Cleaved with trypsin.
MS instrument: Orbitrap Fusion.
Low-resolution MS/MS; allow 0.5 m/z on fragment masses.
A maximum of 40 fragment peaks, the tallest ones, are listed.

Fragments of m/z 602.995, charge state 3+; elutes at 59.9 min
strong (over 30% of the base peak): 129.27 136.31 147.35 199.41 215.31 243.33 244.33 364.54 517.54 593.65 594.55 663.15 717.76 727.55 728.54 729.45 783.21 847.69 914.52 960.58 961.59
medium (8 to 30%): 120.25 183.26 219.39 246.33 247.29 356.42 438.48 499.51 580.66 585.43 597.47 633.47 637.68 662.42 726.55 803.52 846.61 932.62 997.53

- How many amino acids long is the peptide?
  17 residues.

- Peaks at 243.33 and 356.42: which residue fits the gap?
  The difference is 113.09, which corresponds to leucine or isoleucine (L/I), residue mass 113.08.

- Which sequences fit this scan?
  LELQNLVGHAVSDANVK (99%)

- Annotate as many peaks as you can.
  y1-H2O = 129.27, y1 = 147.35, a2 = 215.31, b2 = 243.33, y2 = 246.33, b3 = 356.42, y10^2 = 499.51, parent-H2O^3 = 597.47, y6 = 633.47, y13^2 = 662.42, y14^2 = 726.55, y15^2 = 783.21, y8 = 803.52, y16^2 = 847.69, y10 = 997.53